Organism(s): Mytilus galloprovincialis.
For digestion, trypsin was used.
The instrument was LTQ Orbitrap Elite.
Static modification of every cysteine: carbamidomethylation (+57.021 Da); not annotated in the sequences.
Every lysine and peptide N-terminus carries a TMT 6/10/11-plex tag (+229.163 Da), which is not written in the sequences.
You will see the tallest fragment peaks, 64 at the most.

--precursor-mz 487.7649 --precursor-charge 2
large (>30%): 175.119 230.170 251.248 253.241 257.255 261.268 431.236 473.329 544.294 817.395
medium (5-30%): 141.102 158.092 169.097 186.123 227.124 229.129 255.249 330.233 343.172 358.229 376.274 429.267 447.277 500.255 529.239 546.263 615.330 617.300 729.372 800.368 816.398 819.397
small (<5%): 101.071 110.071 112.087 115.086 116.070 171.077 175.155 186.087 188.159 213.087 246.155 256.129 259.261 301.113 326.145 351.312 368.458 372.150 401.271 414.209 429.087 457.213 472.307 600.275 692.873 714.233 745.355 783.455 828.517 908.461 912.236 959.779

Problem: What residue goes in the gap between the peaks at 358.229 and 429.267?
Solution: The observed gap, 71.038, agrees with the residue mass of alanine (A), 71.037.

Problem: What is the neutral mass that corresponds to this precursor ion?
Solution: A neutral mass of 973.515 Da follows from (m/z − 1.00728) × 2.

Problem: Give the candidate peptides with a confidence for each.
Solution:
* QAN[+0.9840]ANAR (99%)

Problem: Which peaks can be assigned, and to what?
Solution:
101.07	immonium Q
112.09	immonium R-NH3
158.09	y_1-NH3
175.12	y_1
229.13	y_2-NH3
230.17	intact tag
246.16	y_2
301.11	N[+0.9840]AN internal
330.23	a_1
343.17	y_3-NH3
358.23	b_1
372.15	AN[+0.9840]AN internal
401.27	a_2
414.21	y_4-NH3
429.27	b_2
431.24	y_4
529.24	y_5-NH3
544.29	b_3
546.26	y_5
600.28	y_6-NH3
615.33	b_4
617.30	y_6
729.37	b_5

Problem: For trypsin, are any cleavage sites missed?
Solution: No missed cleavages.

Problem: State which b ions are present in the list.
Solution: b1, b2, b3, b4 and b5.